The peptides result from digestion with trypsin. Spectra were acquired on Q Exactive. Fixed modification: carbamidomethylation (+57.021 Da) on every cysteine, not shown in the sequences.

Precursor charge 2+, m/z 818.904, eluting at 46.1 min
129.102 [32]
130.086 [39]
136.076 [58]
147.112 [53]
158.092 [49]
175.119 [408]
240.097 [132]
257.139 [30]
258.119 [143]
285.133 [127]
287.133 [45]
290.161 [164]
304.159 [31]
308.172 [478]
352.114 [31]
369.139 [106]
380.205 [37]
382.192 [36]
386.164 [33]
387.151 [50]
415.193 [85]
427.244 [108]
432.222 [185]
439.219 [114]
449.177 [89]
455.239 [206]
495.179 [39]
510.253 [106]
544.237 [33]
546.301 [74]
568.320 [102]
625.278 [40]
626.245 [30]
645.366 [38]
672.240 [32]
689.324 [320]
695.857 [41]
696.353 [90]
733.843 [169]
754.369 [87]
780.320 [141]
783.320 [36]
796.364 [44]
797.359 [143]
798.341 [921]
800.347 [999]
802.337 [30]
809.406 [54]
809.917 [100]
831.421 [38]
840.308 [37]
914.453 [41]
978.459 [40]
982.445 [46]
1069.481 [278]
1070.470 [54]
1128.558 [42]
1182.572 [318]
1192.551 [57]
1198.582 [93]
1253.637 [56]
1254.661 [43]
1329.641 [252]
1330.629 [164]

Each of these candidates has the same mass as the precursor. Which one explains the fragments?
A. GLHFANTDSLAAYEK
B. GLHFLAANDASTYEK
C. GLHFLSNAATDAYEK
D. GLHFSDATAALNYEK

Answer: C

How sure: 0.99
Peak annotations:
  147.112 y1
  439.219 y3
  510.253 y4
  625.278 y5
  797.359 y7
  982.445 y9
  1069.481 y10
  1182.572 y11
  1329.641 y12
  733.843 y13++
  308.172 b3
  455.239 b4
  568.320 b5
  1198.582 b12
  129.102 y1-H2O
  130.086 y1-NH3
  290.161 b3-H2O
  427.244 a4
  136.076 imm. Y